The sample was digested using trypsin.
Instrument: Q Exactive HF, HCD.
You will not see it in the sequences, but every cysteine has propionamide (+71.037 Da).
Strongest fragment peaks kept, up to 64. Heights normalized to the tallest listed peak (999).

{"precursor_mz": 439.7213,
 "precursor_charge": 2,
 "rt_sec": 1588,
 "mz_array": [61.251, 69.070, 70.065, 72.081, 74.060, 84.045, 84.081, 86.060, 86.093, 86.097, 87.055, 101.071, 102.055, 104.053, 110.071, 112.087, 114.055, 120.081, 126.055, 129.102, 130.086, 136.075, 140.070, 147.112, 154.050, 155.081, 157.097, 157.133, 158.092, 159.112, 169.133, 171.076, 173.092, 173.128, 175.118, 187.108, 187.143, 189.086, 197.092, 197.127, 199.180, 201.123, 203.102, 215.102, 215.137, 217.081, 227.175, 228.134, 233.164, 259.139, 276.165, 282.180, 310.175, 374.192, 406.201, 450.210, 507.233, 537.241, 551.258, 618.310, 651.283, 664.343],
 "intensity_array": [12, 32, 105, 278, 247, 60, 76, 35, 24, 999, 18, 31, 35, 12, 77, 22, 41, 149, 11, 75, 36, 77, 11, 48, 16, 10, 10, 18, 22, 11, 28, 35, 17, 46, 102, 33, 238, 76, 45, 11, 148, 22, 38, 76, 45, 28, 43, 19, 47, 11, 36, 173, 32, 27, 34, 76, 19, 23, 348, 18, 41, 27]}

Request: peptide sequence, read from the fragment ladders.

The neutral mass calculated from the precursor m/z 439.7213 and charge 2+ is 877.428 Da.

Here is the y series, read from the C-terminus and starting from water plus a proton (19.018):
y1 175.118: +156.100 = R
y2 276.165: +101.047 = T
y3 450.210: +174.045 = C(+71.04)
y4 551.258: +101.048 = T
y5 664.343: +113.085 = L/I
Intact peptide (MH+) less the final y ion: 214.09 = a mass that would fit D + V

From a start of one proton (1.007), the b ions read from the N-terminal end:
b1 114.055: +113.048 = A with the terminal +42.01
b2 215.102: +101.047 = T

The matching peptide is [+42.0106]-ATITCTR; 877.433 Da is its calculated mass. The masses do not tell L from I, so that choice is not read from the ladders.

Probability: 90%
Ion assignments:
- immonium T, 74.060
- a1, 86.060
- immonium L/I, 86.097
- immonium R-NH3, 112.087
- b1, 114.055
- y1-NH3, 158.092
- y1, 175.118
- a2, 187.108
- TI-CO internal, 187.143
- b2-H2O, 197.092
- TI-H2O internal, 197.127
- b2, 215.102
- TI internal, 215.137
- y2-NH3, 259.139
- y2, 276.165
- b3-H2O, 310.175
- y6-H2O++, 374.192
- y3, 450.210
- y4, 551.258
- y5, 664.343